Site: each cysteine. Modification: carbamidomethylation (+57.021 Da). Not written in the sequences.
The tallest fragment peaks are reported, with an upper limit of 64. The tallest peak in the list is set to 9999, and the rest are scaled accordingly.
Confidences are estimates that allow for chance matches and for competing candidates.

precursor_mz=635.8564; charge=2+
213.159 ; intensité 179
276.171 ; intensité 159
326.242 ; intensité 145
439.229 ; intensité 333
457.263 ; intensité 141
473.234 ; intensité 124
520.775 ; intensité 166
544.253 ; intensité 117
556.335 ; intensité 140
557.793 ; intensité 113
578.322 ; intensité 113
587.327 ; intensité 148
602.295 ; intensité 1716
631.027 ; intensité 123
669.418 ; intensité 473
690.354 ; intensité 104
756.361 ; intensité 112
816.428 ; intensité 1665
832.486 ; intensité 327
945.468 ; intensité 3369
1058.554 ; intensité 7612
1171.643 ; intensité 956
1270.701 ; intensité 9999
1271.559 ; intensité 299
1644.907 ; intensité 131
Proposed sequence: VIIEK[hydroxyisobutyryl]YYTR
Match confidence: 90%
Runners-up: none
PTMs: hydroxyisobutyrylation on K5; Share of listed intensity explained: 95%; Source protein: Small ribosomal subunit protein eS17 (Rps17, P63276); Residues: 15-23; Protein's organism: Mus musculus; Order taken from the database: T8-R9
Assigned peaks:
213.159 b2
276.171 y2
326.242 b3
439.229 y3
457.263 internal IEK[hydroxyisobutyryl]
473.234 y6++
520.775 y7-H2O++
602.295 y4
669.418 b5
816.428 y5
832.486 b6
945.468 y6
1058.554 y7
1171.643 y8
1270.701 parent

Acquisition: The material is from Mus musculus. Experimental condition: material: kidney. Digestion of the proteins employed trypsin. For these measurements the instrument was timsTOF Pro. Peaks come from MaxQuant's processed lists, in which most multiply charged fragments are given as 1+.